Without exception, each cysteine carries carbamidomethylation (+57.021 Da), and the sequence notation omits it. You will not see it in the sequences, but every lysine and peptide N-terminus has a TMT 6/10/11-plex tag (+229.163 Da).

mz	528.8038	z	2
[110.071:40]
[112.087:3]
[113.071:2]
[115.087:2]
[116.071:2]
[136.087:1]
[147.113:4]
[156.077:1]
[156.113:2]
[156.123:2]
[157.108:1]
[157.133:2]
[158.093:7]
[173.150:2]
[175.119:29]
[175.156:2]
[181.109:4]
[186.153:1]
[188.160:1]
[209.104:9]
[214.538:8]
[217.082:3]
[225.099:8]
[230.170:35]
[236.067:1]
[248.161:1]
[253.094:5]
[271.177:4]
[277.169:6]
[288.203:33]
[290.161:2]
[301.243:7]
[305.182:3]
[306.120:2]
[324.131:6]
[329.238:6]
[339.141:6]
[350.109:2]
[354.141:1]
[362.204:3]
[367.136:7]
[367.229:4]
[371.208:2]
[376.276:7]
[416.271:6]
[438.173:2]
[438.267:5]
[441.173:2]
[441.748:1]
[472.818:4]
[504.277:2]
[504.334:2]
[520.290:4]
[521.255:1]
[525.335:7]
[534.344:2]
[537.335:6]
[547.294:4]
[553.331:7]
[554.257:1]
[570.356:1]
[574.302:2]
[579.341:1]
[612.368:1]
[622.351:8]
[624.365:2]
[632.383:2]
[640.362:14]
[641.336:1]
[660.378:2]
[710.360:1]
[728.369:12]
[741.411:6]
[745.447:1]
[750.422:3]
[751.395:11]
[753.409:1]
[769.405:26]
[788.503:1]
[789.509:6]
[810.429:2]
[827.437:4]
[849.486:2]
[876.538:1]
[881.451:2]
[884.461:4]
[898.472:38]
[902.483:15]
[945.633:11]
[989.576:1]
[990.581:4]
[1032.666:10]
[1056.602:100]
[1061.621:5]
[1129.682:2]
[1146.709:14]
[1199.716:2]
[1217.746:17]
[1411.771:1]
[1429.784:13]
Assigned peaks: 110.071 -> imm(H) | 112.087 -> imm(R-17) | 157.108 -> y1-18 | 158.093 -> y1-17 | 175.119 -> y1 | 230.170 -> intact tag | 271.177 -> y2-17 | 288.203 -> y2 | 301.243 -> a1 | 329.238 -> b1 | 354.141 -> internal HSE | 416.271 -> b2 | 441.173 -> internal SHSE | 441.748 -> b6^2 | 504.277 -> y4 | 520.290 -> precursor-17^2 | 525.335 -> a3 | 553.331 -> b3 | 612.368 -> a4 | 622.351 -> b4-18 | 640.362 -> b4 | 641.336 -> y5 | 710.360 -> y6-18 | 728.369 -> y6 | 741.411 -> a5 | 751.395 -> b5-18 | 769.405 -> b5 | 1056.602 -> precursor
Top candidate: VSHSELR
Certainty: very strong, 98%
Modified residues: only the fixed ones
Calculated monoisotopic mass: 1055.5926 Da
Precursor error: +0.4 ppm
Bond coverage: 6 of 6
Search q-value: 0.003
Taxon: Homo sapiens
Observed mass: 1055.593 Da

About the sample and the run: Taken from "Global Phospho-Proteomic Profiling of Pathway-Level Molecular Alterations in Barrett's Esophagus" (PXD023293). The biological source of the sample is Homo sapiens. Conditions of this sample: material: esophageal biopsy; multiplexed: Barrett's esophagus, paired adjacent normal and non-Barrett's control biopsies. The peptides result from digestion with trypsin. Instrument for these spectra: Q Exactive HF-X. Charge deconvolution was applied to those fragments whose charge was readable.